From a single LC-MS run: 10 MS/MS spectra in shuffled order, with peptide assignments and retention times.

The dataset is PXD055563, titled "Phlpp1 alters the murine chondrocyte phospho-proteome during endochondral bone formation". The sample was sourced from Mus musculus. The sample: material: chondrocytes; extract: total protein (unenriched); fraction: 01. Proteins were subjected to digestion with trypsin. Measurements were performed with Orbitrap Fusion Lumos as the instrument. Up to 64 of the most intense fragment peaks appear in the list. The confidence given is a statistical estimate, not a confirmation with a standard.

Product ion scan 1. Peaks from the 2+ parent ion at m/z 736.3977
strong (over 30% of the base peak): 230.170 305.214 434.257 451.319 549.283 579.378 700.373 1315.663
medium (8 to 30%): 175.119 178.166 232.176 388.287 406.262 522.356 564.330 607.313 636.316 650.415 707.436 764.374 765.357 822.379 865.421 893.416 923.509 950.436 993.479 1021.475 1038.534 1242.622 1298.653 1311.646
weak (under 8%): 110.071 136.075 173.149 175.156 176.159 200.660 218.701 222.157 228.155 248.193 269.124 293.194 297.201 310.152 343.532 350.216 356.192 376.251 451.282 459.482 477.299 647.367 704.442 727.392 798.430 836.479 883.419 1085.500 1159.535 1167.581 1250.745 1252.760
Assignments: y1 +K[TMTpro] 451.319 | y2 +A 522.356 | y3 +G 579.378 | y4 +A 650.415 | y5 +G 707.436 | y6 +E 836.479 | y7 +S 923.509 | y8 +N[Deamidated] 1038.534 | b1 +[TMTpro]-E 434.257 | b2 +N[Deamidated] 549.283 | b3 +S 636.316 | b4 +E 765.357 | b5 +G 822.379 | b6 +A 893.416 | b7 +G 950.436 | b8 +A 1021.475 | a1 406.262 | a6 865.421 | a8 993.479 | precursor-18^2+ 727.392 | whole tag 305.214
Suggested sequence: [TMTpro]-EN[Deamidated]SEGAGAK[TMTpro] - very high, 99%
Elution time: 33.4 minutes

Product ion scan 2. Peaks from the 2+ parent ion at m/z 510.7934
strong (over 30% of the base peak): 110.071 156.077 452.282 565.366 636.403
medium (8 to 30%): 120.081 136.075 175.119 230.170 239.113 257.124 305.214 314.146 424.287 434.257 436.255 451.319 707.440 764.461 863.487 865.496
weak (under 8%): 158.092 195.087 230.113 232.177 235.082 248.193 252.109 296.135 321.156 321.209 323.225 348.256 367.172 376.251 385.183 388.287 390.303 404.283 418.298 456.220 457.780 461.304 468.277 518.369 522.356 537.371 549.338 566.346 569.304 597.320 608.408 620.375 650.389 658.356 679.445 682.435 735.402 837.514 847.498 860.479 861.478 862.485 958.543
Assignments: y1 +H 156.077 | y2 +T 257.124 | y3 +G 314.146 | y4 +A 385.183 | y5 +A 456.220 | y6 +L 569.304 | b1 +[TMTpro]-F 452.282 | b2 +L 565.366 | b3 +A 636.403 | b4 +A 707.440 | b5 +G 764.461 | y2-18 239.113 | y3-18 296.135 | y4-18 367.172 | b6-18 847.498 | a1 424.287 | a2 537.371 | a3 608.408 | a4 679.445 | AGT internal 230.113 | Imm-H 110.071 | Imm-F 120.081 | whole tag 305.214
Suggested sequence: [TMTpro]-FLAAGTH - very high, 99%
Elution time: 65.2 minutes

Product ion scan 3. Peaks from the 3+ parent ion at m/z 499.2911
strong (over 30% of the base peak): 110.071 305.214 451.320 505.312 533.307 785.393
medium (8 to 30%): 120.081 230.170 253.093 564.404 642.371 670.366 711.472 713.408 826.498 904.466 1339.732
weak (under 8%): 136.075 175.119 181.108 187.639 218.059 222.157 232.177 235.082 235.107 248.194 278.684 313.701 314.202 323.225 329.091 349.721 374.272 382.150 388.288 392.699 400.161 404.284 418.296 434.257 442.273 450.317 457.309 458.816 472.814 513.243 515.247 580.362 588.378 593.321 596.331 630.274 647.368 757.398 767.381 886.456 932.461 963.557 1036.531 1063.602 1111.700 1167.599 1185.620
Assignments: y1 +K[TMTpro] 451.320 | y2 +L 564.404 | y3 +F 711.472 | y4 +D 826.498 | y5 +H 963.557 | b2 +[TMTpro]-PM 533.307 | b3 +H 670.366 | b4 +D 785.393 | b5 +F 932.461 | b4-18 767.381 | a1 374.272 | a2 505.312 | a3 642.371 | a4 757.398 | a5 904.466 | HD internal 253.093 | HDF internal 400.161 | HDFL internal 513.243 | Imm-H 110.071 | Imm-F 120.081 | whole tag 305.214
Suggested sequence: [TMTpro]-PMHDFLK[TMTpro] - very high, 98%
Elution time: 74.8 minutes

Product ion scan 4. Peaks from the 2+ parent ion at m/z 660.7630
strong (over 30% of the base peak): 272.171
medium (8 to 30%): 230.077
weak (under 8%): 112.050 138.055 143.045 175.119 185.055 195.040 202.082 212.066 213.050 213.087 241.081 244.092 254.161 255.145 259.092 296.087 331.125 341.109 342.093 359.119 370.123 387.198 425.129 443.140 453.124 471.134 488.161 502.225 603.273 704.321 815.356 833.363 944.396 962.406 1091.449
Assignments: y1 +R 175.119 | y2 +P 272.171 | y3 +D 387.198 | y4 +D 502.225 | y5 +T 603.273 | y6 +T 704.321 | y7 +E 833.363 | y8 +E 962.406 | y9 +E 1091.449 | b2 +DN 230.077 | b3 +E 359.119 | b4 +E 488.161 | y2-18 254.161 | y2-17 255.145 | y7-18 815.356 | y8-18 944.396 | b2-18 212.066 | b2-17 213.050 | b3-18 341.109 | b3-17 342.093 | b4-17 471.134 | a2 202.082 | a3 331.125 | DP internal 213.087 | EE-18 internal 241.081 | NE internal 244.092 | EE internal 259.092
Suggested sequence: DNEEETTDDPR - very high, 99%
Elution time: 15.3 minutes

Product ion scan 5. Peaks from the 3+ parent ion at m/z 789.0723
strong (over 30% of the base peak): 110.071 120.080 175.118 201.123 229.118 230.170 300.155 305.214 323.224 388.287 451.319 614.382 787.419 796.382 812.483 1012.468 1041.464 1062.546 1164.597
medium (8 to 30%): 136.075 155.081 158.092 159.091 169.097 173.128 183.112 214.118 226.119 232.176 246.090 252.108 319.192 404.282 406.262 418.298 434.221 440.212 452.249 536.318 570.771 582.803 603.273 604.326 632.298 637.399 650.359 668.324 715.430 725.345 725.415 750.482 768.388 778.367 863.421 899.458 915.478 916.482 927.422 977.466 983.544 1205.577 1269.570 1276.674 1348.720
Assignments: y1 +K[TMTpro] 451.319 | y2 +Y 614.382 | y3 +T 715.430 | y4 +P 812.483 | y6 +GN 983.544 | b1 +[TMTpro]-M[Oxidation] 452.249 | b3 +TN[Deamidated] 668.324 | b4 +G 725.345 | b5 +A 796.382 | b6 +M 927.422 | b7 +N 1041.464 | b9 +VE 1269.570 | b3-64 604.326 | b5-18 778.367 | b6-64 863.421 | b7-64 977.466 | b9-64 1205.577 | a5 768.388 | EIG internal 300.155 | Imm-Y 136.075 | whole tag 305.214
Suggested sequence: [TMTpro]-M[Oxidation]TN[Deamidated]GAMNVEIGNPTYK[TMTpro] - very high, 98%
Elution time: 77.8 minutes

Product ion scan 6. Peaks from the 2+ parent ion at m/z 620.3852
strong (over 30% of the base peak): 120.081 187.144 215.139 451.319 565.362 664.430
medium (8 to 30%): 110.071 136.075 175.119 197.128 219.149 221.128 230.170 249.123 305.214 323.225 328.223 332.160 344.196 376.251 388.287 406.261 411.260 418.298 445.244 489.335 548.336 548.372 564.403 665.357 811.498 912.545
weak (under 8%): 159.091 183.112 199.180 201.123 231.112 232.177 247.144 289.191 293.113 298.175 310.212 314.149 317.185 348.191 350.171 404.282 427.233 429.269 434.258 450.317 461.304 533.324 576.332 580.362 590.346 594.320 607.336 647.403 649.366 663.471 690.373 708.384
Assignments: y1 +K[TMTpro] 451.319 | y2 +N 565.362 | y3 +V 664.430 | y4 +F 811.498 | y5 +T 912.545 | b2 +TL 215.139 | b3 +I 328.223 | b4 +T 429.269 | y2-17 548.336 | y3-17 647.403 | b2-18 197.128 | b3-18 310.212 | b4-18 411.260 | a2 187.144 | FV-28 internal 219.149 | TF-28 internal 221.128 | TF-18 internal 231.112 | FV internal 247.144 | TF internal 249.123 | TFV internal 348.191 | Imm-F 120.081 | whole tag 305.214
Suggested sequence: TLITFVNK[TMTpro] - very high, 99%
Elution time: 82.6 minutes

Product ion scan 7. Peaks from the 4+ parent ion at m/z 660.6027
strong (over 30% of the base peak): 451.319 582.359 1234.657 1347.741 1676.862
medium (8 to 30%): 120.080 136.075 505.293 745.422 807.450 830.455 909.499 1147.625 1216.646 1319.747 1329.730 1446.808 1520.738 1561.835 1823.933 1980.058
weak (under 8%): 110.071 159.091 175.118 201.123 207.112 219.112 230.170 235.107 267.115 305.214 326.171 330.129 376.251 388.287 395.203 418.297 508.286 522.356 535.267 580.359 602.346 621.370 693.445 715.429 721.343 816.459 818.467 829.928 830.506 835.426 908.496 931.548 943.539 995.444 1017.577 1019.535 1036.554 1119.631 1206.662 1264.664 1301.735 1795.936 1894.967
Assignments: y1 +K[TMTpro] 451.319 | y2 +M 582.359 | y3 +Y 745.422 | y4 +A 816.459 | b4 818.467 | b5 +L 931.548 | b7 +SE 1147.625 | b8 +S 1234.657 | b9 +I 1347.741 | b10 +V 1446.808 | b11 +N[Deamidated] 1561.835 | b12 +D 1676.862 | b13 +F 1823.933 | b14 +A 1894.967 | b8-18 1216.646 | b9-18 1329.730 | b12-18^2+ 829.928 | a7 1119.631 | a8 1206.662 | a9 1319.747 | a13 1795.936 | LS internal 201.123 | AY-28 internal 207.112 | FA internal 219.112 | AY internal 235.107 | VN[Deamidated]D internal 330.129 | Imm-F 120.080 | Imm-Y 136.075 | whole tag 305.214
Suggested sequence: [TMTpro]-RLEDLSESIVN[Deamidated]DFAYMK[TMTpro] - very high, 98%
Elution time: 119.1 minutes

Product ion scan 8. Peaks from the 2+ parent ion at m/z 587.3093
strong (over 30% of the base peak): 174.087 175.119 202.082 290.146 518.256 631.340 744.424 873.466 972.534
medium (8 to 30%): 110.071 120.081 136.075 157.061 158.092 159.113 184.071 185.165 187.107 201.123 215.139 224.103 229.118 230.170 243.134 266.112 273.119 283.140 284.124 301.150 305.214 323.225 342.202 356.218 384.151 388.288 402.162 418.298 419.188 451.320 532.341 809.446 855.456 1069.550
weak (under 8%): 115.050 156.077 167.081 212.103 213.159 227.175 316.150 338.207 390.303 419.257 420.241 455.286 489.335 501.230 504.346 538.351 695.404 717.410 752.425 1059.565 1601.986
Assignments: y1 +R 175.119 | y2 +D 290.146 | y3 +E 419.188 | y4 +V 518.256 | y5 +L 631.340 | y6 +L 744.424 | y7 +E 873.466 | y8 +V 972.534 | y9 +S 1059.565 | b2 +NS 202.082 | b3 +V 301.150 | y1-17 158.092 | y2-17 273.119 | y3-17 402.162 | y4-17 501.230 | y7-18 855.456 | b2-18 184.071 | b3-18 283.140 | b3-17 284.124 | a2 174.087 | SV-28 internal 159.113 | LV-28 internal 185.165 | SV internal 187.107 | VE-28 internal 201.123 | LV internal 213.159 | EL-28 internal 215.139 | LL internal 227.175 | VE internal 229.118 | EL internal 243.134 | SVE internal 316.150 | ELL-18 internal 338.207 | VEL internal 342.202 | ELL internal 356.218 | VELL internal 455.286
Suggested sequence: NSVELLVEDR - very high, 99%
Elution time: 65.7 minutes

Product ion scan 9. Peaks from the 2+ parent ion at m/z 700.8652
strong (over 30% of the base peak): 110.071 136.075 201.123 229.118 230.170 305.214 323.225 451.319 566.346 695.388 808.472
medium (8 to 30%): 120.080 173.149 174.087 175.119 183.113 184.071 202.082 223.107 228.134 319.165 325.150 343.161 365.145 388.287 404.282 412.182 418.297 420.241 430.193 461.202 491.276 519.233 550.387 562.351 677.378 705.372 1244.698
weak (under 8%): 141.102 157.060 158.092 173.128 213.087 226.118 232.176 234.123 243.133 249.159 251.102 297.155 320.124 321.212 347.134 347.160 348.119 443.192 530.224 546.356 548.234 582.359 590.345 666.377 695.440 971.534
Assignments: y1 +K[TMTpro] 451.319 | y2 +D 566.346 | y3 +E 695.388 | y4 +L 808.472 | y5 +Y 971.534 | b2 +DL 229.118 | b3 +N 343.161 | b4 +S 430.193 | y3-18 677.378 | b3-18 325.150 | b4-18 412.182 | a2 201.123 | NS-28 internal 174.087 | NS-18 internal 184.071 | NS internal 202.082 | SY-28 internal 223.107 | LN internal 228.134 | LE internal 243.133 | SY internal 251.102 | NSY-18 internal 347.134 | NSY internal 365.145 | Imm-Y 136.075 | whole tag 305.214
Suggested sequence: DLNSYLEDK[TMTpro] - very high, 99%
Elution time: 77.4 minutes

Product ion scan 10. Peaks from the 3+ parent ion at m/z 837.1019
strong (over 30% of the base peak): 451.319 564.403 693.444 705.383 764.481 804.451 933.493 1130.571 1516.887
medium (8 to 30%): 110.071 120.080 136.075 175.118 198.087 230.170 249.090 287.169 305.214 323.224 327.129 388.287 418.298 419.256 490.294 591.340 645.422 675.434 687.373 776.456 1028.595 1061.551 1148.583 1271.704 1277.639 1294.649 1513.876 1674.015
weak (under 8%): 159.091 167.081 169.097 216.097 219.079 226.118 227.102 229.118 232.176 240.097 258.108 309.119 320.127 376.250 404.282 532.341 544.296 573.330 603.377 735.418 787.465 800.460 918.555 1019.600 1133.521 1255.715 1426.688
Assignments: y1 +K[TMTpro] 451.319 | y2 +I 564.403 | y3 +E 693.444 | y4 +A 764.481 | b1 +[TMTpro]-N 419.256 | b2 +A 490.294 | b3 +T 591.340 | b4 +N 705.383 | b5 +V 804.451 | b6 +E 933.493 | b7 +Q 1061.551 | b8 +S 1148.583 | b10 +FM 1426.688 | y3-18 675.434 | y6-64 918.555 | y7-64 1019.600 | b3-18 573.330 | b4-18 687.373 | b8-18 1130.571 | b9-18 1277.639 | a5 776.456 | TN-18 internal 198.087 | TN internal 216.097 | M[Oxidation]A internal 219.079 | VE internal 229.118 | EQ-18 internal 240.097 | TM[Oxidation] internal 249.090 | EQ internal 258.108 | TM[Oxidation]A internal 320.127 | Imm-F 120.080 | whole tag 305.214
Suggested sequence: [TMTpro]-NATNVEQSFMTM[Oxidation]AAEIK[TMTpro] - high, 90% / [TMTpro]-NATNVEQSFM[Oxidation]TMAAEIK[TMTpro] - very low, 5%
Elution time: 100.8 minutes